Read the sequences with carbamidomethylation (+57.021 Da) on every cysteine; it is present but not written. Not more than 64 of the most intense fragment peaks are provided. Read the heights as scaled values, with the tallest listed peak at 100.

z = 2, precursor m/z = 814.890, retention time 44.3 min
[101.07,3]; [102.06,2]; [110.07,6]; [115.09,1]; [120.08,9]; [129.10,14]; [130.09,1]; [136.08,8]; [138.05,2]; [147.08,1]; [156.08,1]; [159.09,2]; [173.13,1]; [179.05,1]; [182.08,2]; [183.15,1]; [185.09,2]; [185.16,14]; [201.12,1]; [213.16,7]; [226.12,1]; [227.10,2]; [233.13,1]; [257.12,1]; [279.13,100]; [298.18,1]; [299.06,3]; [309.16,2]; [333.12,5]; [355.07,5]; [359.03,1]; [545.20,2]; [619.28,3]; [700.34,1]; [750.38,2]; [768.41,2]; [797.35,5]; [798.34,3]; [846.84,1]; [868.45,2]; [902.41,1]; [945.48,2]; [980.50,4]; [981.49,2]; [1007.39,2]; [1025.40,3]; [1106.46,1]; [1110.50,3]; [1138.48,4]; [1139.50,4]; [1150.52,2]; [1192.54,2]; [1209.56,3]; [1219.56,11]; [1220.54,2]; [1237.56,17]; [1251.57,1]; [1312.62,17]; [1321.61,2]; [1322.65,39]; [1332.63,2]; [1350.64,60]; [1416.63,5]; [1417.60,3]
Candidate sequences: {"IVGGYTCRENSIPY": "90%"}
Mods: only the fixed ones
Chemical formula: C71H109N19O23S
Theoretical neutral mass: 1627.7664 Da
Explained intensity: 67%
Bonds covered: 6 of 13
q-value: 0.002
From protein: Trypsin-5 (Try5, Q9QUK9)
Organism: Mus musculus
Residues the ladder does not order: I1-V2, G3-Y5, T6-N10
Peak labels:
* 102.06 = imm(E)
* 136.08 = imm(Y)
* 173.13 = int. SI-CO
* 182.08 = y1
* 185.16 = a2
* 201.12 = int. SI
* 213.16 = b2
* 279.13 = y2
* 298.18 = int. SIP
* 619.28 = b11 2+
* 1139.50 = y9
* 1150.52 = b10
* 1219.56 = b11-H2O
* 1220.54 = b11-NH3
* 1237.56 = b11
* 1322.65 = a12
* 1332.63 = b12-H2O
* 1350.64 = b12
* 1416.63 = y12

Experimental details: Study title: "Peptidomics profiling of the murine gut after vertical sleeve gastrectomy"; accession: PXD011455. Species of origin: Mus musculus. Experimental condition: extract: 80% acetonitrile supernatant, HLB solid phase extraction, reduced and alkylated peptides. Keep in mind that nobody digested this sample with a protease before measuring it. Mass spectrometer: Q Exactive.